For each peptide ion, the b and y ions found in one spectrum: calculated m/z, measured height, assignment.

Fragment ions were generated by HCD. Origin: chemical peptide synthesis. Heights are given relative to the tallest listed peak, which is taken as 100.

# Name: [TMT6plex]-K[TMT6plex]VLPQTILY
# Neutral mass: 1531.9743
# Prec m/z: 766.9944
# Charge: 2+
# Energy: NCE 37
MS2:
182.081; 4 = y1,
295.165; 6 = y2,
448.820; 6 = b4(2+),
512.850; 89 = b5(2+),
563.373; 100 = b6(2+),
587.428; 20 = b1,
619.915; 17 = b7(2+),
676.458; 3 = b8(2+),
686.497; 26 = b2,
799.581; 50 = b3,
1024.692; 13 = b5,
1125.740; 15 = b6,
1238.824; 3 = b7

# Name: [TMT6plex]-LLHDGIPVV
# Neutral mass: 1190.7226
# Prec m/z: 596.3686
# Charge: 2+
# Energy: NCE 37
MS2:
217.155; 10 = y2,
314.207; 35 = y3,
343.254; 12 = b1,
354.716; 33 = b4(2+),
383.226; 100 = b5(2+),
439.768; 19 = b6(2+),
456.338; 20 = b2,
488.295; 2 = b7(2+),
593.397; 7 = b3,
708.424; 13 = b4,
765.446; 31 = b5,
878.530; 15 = b6

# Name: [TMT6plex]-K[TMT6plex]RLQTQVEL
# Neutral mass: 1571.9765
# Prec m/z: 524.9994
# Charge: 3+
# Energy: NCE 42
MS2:
132.102; 29 = y1,
372.268; 6 = b2(2+),
428.810; 5 = b3(2+),
492.840; 9 = b4(2+),
543.363; 33 = b5(2+),
607.393; 100 = b6(2+),
656.927; 11 = b7(2+),
721.448; 6 = b8(2+),
1213.778; 1 = b6

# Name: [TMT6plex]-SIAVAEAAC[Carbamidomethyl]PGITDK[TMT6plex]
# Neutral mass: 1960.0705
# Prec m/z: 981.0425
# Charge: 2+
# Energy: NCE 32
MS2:
317.202; 28 = b1,
376.276; 85 = y1,
430.286; 36 = b2,
491.303; 15 = y2,
501.323; 68 = b3,
510.273; 1 = y7(2+),
592.350; 33 = y3,
600.392; 72 = b4,
671.429; 42 = b5,
705.434; 6 = y4,
762.456; 8 = y5,
800.472; 53 = b6,
859.509; 100 = y6,
871.509; 42 = b7,
942.546; 42 = b8,
1019.539; 33 = y7,
1090.576; 27 = y8,
1102.576; 39 = b9,
1161.614; 27 = y9,
1256.651; 4 = b11,
1290.656; 19 = y10,
1361.693; 32 = y11,
1369.735; 6 = b12,
1460.762; 11 = y12,
1470.782; 2 = b13,
1531.799; 11 = y13,
1585.809; 9 = b14,
1644.883; 3 = y14

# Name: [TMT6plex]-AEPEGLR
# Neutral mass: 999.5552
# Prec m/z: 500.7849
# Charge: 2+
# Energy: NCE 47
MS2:
175.119; 100 = y1,
288.203; 5 = y2,
301.207; 33 = b1,
345.224; 42 = y3,
430.250; 89 = b2,
474.267; 3 = y4,
527.303; 9 = b3,
571.320; 46 = y5,
656.345; 19 = b4,
700.362; 3 = y6,
713.367; 27 = b5

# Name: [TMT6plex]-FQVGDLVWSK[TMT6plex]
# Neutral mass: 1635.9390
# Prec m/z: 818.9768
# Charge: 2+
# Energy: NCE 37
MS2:
376.276; 34 = y1,
377.239; 51 = b1,
463.308; 56 = y2,
505.297; 77 = b2,
604.366; 28 = b3,
649.387; 71 = y3,
661.387; 9 = b4,
748.456; 23 = y4,
776.414; 100 = b5,
861.540; 41 = y5,
889.498; 46 = b6,
976.567; 8 = y6,
988.567; 48 = b7,
1033.588; 31 = y7,
1132.656; 17 = y8,
1174.646; 10 = b8,
1260.715; 9 = y9,
1261.678; 11 = b9

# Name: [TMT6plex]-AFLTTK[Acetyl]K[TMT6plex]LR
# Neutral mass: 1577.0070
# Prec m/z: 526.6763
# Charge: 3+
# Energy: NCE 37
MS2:
175.119; 88 = y1,
288.203; 7 = y2,
301.207; 40 = b1,
323.234; 5 = y3(2+),
408.287; 8 = y4(2+),
448.276; 53 = b2,
458.811; 12 = y5(2+),
509.335; 15 = y6(2+),
561.360; 57 = b3,
565.877; 25 = y7(2+),
639.411; 68 = y8(2+),
645.913; 100 = b7(2+),
662.407; 29 = b4,
702.455; 73 = b8(2+),
763.455; 12 = b5,
815.566; 6 = y4,
916.614; 9 = y5,
933.561; 5 = b6,
1017.662; 13 = y6,
1130.746; 5 = y7

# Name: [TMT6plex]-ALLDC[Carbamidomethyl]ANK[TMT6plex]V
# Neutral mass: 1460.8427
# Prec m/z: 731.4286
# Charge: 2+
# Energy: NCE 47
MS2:
301.207; 100 = b1,
414.291; 55 = b2,
475.344; 12 = y2,
527.375; 15 = b3,
589.387; 9 = y3,
642.402; 37 = b4,
660.424; 5 = y4,
802.433; 9 = b5,
820.455; 7 = y5,
873.470; 4 = b6,
935.482; 3 = y6,
987.513; 3 = b7,
1048.566; 2 = y7,
1161.650; 1 = y8